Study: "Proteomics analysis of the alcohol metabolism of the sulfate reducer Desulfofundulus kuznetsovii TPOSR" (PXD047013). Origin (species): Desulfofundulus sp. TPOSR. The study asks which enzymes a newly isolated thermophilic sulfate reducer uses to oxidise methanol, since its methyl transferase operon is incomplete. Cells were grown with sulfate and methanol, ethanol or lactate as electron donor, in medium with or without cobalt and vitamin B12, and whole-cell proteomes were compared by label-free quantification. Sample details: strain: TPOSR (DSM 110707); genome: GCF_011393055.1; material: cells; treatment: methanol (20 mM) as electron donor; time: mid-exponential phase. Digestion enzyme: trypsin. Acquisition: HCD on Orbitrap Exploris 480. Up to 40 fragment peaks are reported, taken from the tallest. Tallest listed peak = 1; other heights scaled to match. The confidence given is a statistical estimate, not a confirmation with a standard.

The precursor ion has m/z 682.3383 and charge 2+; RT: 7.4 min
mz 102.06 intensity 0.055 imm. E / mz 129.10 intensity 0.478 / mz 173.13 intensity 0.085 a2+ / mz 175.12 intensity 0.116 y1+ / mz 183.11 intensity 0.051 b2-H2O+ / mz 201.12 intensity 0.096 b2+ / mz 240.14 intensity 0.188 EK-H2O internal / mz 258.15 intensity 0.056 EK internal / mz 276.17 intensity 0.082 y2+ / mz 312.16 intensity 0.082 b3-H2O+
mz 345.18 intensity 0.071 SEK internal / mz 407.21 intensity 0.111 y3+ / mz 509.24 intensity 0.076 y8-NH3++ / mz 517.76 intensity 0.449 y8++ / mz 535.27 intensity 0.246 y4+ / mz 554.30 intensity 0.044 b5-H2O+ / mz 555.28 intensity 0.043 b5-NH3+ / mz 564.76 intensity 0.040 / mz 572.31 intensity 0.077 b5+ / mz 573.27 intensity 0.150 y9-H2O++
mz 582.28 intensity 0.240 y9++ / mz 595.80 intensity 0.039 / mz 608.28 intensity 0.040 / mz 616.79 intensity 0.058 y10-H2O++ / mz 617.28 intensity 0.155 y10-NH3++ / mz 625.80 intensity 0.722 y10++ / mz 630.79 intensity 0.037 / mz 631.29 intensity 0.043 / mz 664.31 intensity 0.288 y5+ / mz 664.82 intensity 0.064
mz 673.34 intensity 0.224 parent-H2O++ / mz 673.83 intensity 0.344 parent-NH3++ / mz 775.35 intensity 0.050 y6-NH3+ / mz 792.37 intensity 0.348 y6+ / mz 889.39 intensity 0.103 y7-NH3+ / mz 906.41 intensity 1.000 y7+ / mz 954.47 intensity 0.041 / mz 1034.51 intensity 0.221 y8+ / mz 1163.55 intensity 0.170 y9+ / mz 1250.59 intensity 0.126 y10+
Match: ISEKNQEQMTR
Match probability: 0.99
Mods: none
Molecular formula: C54H94N18O21S
Calculated monoisotopic mass: 1362.6562 Da
Precursor error: +4.3 ppm
Bonds covered: 10 of 10
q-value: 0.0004
Source protein: Uncharacterized protein involved in exopolysaccharide biosynthesis (SAMN02745219_03211, A0A1M6LQ02)
Neutral mass: 1362.662 Da
Termini: one end was not made by the enzyme